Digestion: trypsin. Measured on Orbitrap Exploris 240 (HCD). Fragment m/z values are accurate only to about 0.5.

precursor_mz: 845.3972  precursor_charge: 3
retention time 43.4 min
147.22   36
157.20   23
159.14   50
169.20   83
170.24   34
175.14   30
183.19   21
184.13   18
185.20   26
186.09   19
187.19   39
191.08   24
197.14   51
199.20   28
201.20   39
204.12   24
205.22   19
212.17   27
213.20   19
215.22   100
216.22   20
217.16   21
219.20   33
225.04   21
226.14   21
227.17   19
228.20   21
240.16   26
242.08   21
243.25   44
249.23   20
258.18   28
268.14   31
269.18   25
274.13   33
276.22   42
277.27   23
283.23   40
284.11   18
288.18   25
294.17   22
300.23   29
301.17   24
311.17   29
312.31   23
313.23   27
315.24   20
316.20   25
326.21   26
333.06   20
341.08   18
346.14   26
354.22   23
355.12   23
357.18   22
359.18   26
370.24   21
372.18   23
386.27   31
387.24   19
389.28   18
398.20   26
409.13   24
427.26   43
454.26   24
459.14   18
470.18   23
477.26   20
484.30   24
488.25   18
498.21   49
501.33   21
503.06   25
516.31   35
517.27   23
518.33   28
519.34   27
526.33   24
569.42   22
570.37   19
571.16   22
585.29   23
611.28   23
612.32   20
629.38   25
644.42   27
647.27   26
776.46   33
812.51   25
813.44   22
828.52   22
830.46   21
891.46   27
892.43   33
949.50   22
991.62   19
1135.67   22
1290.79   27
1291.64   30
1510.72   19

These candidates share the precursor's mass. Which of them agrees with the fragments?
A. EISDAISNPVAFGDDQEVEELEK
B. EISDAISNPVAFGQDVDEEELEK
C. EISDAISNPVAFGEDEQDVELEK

Answer: B
In terms of matched b and y ions, the counts are 10 for A, 12 for B and 9 for C.

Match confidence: very strong
Fragment annotation: a(2)+ = 215.22, b(2)+ = 243.25, b(4)-H2O+ = 427.26, y(2)+ = 276.22, y(1)+ = 147.22, b(5)+ = 516.31, y(6)+ = 776.46, y(2)-H2O+ = 258.18, y(4)+ = 518.33, y(7)+ = 891.46, y(11)+ = 1290.79, y(5)+ = 647.27, b(8)-H2O+ = 812.51, b(6)+ = 629.38, b(8)+ = 830.46, y(4)-NH3+ = 501.33, y(3)+ = 389.28